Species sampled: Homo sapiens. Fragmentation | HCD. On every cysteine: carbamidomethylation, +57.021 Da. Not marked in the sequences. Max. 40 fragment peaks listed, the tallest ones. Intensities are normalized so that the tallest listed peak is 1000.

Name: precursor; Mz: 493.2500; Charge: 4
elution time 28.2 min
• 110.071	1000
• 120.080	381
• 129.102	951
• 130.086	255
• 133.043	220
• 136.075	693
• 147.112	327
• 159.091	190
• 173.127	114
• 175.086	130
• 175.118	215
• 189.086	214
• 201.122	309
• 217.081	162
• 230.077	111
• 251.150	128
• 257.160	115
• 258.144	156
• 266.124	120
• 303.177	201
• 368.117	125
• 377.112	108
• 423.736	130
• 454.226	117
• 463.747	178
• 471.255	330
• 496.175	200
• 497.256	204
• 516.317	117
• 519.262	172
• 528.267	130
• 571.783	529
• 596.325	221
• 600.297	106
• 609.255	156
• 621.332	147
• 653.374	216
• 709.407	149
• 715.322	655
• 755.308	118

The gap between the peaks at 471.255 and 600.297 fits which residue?
A gap of 129.042 fits glutamate (E), residue mass 129.043.

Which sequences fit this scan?
KLNDEDLSECLHQIQK (confidence 0.90)

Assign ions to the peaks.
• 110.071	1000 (immonium H)
• 120.080	381 (n/a)
• 129.102	951 (y1-H2O)
• 130.086	255 (y1-NH3)
• 133.043	220 (immonium C(cam))
• 136.075	693 (n/a)
• 147.112	327 (y1)
• 159.091	190 (n/a)
• 173.127	114 (internal-LS-CO)
• 175.086	130 (n/a)
• 175.118	215 (n/a)
• 189.086	214 (internal-SE-CO)
• 201.122	309 (internal-LS)
• 217.081	162 (internal-SE)
• 230.077	111 (internal-ND)
• 251.150	128 (internal-LH)
• 257.160	115 (y2-H2O)
• 258.144	156 (y2-NH3)
• 266.124	120 (internal-HQ)
• 303.177	201 (n/a)
• 368.117	125 (n/a)
• 377.112	108 (internal-SEC)
• 423.736	130 (n/a)
• 454.226	117 (b4-NH3)
• 463.747	178 (y7 2+)
• 471.255	330 (b4)
• 496.175	200 (n/a)
• 497.256	204 (n/a)
• 516.317	117 (y4)
• 519.262	172 (y8-H2O 2+)
• 528.267	130 (y8 2+)
• 571.783	529 (y9 2+)
• 596.325	221 (n/a)
• 600.297	106 (b5)
• 609.255	156 (n/a)
• 621.332	147 (n/a)
• 653.374	216 (y5)
• 709.407	149 (n/a)
• 715.322	655 (b6)
• 755.308	118 (n/a)

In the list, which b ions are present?
b4, b5 and b6.

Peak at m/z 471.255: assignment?
The signal at m/z 471.255 is annotated b4: the first 4 residues (KLND), charge 1+.

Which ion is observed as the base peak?
Assignment for m/z 110.071: immonium H, i.e. the immonium ion of histidine.